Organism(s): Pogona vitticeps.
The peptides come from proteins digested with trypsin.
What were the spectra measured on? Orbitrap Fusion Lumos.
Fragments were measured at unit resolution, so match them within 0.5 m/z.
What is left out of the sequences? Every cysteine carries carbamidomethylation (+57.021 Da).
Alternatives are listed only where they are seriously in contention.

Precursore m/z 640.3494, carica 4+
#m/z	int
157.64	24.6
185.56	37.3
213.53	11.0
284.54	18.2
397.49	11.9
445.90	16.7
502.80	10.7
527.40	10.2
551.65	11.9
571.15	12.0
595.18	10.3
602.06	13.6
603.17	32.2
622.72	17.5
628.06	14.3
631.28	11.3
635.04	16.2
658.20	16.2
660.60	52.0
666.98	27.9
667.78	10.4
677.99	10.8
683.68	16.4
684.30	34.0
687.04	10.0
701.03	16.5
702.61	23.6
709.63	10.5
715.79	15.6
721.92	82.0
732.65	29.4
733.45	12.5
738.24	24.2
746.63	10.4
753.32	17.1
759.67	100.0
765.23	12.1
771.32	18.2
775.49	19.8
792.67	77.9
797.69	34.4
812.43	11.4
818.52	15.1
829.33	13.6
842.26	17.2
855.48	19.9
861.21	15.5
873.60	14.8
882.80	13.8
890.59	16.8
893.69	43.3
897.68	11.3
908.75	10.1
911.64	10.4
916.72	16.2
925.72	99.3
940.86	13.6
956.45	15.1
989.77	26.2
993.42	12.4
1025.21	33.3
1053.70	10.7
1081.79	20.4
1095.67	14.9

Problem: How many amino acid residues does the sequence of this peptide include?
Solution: Peptide length = 23 residues.

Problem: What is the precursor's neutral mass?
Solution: The calculation (m/z − 1.00728) × 4 returns 2557.368 Da.

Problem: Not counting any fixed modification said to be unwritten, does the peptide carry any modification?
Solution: The answer is yes: oxidation on M21.

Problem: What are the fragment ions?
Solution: 890.59 (y7), 445.90 (y7 2+), 666.98 (y11 2+), 732.65 (y12 2+), 925.72 (y16 2+), 989.77 (y17 2+), 1025.21 (y18 2+), 1081.79 (y19 2+), 709.63 (b7), 1095.67 (b11), 397.49 (y6 2+ or b4)

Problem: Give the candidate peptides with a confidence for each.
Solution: {"ALVILAKGAEEMETVIPTDVM(+15.99)RR": "99%"}

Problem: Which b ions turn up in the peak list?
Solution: b7 and b11.

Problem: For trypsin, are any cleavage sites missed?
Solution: 2 altogether: after K7 and R22.

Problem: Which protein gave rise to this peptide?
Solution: protein deglycase (PARK7, A0A6J0U6X8), residues 6 to 28.

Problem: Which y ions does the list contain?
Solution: y7, y11, y12, y16, y17, y18 and y19.